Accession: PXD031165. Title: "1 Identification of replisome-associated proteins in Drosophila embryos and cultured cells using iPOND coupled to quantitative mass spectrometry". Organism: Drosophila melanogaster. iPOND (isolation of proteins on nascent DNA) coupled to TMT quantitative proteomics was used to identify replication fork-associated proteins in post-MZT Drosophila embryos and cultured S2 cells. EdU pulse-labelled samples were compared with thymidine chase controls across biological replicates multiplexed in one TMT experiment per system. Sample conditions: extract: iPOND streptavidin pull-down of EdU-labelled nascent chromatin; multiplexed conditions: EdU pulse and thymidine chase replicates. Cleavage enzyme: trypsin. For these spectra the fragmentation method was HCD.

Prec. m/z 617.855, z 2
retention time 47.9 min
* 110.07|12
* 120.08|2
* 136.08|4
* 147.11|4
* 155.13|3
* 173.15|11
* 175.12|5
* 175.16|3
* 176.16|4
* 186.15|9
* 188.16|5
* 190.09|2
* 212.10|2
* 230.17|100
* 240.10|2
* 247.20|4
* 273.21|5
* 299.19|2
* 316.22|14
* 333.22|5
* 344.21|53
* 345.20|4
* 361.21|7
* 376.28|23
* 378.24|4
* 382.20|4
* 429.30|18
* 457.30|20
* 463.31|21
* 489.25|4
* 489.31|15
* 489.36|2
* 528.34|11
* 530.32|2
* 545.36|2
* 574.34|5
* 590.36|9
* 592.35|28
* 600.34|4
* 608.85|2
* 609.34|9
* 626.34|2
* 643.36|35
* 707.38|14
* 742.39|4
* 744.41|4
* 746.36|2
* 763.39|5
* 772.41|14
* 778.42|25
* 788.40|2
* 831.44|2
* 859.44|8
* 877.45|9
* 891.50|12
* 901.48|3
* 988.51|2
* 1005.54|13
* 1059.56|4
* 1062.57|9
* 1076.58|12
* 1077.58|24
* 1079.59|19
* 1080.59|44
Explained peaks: 376.28 y1 | 463.31 y2 | 592.35 y3 | 707.38 y4 | 778.42 y5 | 891.50 y6 | 344.21 b1 | 457.30 b2 | 528.34 b3 | 643.36 b4 | 772.41 b5 | 859.44 b6 | 574.34 y3-18 | 626.34 b4-17 | 316.22 a1 | 429.30 a2 | 744.41 a5 | 831.44 a6 | 608.85 precursor-18^2+ | 609.34 precursor-17^2+ | 230.17 cleaved tag
Interpretation: (tmt)-NIADESK(tmt) (confident)
PTMs: a TMT 6/10/11-plex tag on the N-terminus and a TMT 6/10/11-plex tag on K7 | Chemical formula: C47[13C]8H93N11[15N]2O18 | Calculated monoisotopic mass: 1233.6971 Da | Explained intensity: 59% | Backbone bonds with an ion: 6 of 6 | Protein match: Centrosome-associated zinc finger protein Cp190 (Cp190, Q24478) | Position in protein: 752-758 | Species: Drosophila melanogaster | Precursor neutral mass: 1233.695 Da | Order not fixed by the main ion series: none